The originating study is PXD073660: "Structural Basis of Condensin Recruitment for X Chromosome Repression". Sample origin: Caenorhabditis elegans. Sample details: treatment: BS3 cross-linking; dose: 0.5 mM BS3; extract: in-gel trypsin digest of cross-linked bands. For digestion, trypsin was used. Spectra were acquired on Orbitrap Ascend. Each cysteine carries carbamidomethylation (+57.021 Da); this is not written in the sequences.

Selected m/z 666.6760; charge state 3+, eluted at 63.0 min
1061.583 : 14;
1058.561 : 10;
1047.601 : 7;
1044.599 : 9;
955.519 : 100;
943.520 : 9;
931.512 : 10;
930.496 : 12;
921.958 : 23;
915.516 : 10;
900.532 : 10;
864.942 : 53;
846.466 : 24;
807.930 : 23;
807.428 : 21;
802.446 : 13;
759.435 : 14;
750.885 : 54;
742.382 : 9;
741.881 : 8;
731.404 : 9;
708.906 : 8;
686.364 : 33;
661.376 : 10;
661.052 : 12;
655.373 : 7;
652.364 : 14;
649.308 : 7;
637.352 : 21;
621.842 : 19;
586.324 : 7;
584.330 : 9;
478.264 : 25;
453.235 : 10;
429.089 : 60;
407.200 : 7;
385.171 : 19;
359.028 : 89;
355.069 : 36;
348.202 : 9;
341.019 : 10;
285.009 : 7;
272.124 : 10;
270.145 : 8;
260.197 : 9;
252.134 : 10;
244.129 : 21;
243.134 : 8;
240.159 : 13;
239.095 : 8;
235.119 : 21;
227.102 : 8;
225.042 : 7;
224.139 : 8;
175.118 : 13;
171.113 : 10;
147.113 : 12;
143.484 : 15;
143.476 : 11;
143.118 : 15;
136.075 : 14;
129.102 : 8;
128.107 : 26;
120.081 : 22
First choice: [+42.0106]-LNDLEEALQQAKEDLAR, 75%
Neutral mass: 1997.006 Da
Fragment matches:
m/z 128.107: a1
m/z 175.118: y1
m/z 252.134: b2-H2O
m/z 270.145: b2
m/z 385.171: b3
m/z 586.324: y10++
m/z 621.842: y11++
m/z 686.364: y12++
m/z 731.404: y6
m/z 741.881: y13-H2O++
m/z 742.382: y13-H2O++ iso1
m/z 750.885: y13++
m/z 802.446: y7
m/z 807.428: y14++
m/z 807.930: y14++ iso1
m/z 864.942: y15++
m/z 921.958: y16++
m/z 930.496: y8
m/z 1058.561: y9